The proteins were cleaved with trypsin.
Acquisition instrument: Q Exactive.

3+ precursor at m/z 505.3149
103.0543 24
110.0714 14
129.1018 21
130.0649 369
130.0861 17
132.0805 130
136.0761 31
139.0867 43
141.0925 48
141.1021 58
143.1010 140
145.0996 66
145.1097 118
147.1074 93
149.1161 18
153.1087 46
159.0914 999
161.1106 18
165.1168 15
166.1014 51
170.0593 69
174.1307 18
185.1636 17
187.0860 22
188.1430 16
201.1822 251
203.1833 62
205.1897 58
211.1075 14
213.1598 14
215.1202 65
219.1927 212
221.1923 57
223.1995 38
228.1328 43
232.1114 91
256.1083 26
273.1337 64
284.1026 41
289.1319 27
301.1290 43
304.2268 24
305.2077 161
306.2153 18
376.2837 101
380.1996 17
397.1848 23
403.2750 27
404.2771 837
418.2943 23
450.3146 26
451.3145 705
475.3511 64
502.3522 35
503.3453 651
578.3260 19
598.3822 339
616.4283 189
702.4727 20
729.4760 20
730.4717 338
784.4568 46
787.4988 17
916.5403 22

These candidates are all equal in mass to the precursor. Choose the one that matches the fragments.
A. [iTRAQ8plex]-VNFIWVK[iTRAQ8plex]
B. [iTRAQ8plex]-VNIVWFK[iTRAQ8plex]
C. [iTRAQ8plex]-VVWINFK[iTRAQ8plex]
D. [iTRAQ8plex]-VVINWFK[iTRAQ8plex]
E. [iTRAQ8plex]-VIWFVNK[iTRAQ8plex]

Result: D, [iTRAQ8plex]-VVINWFK[iTRAQ8plex].

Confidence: secure
Fragment annotation:
  159.0914 W immonium
  404.2771 b1
  451.3145 y1
  503.3453 b2
  598.3822 y2
  730.4717 b4
  616.4283 b3
  305.2077 tag ion
  376.2837 a1
  475.3511 a2
  273.1337 int. NW-28
  784.4568 y3
  301.1290 int. NW
  228.1328 int. IN
  916.5403 b5
  702.4727 a4
  185.1636 int. VI-28
  213.1598 int. VI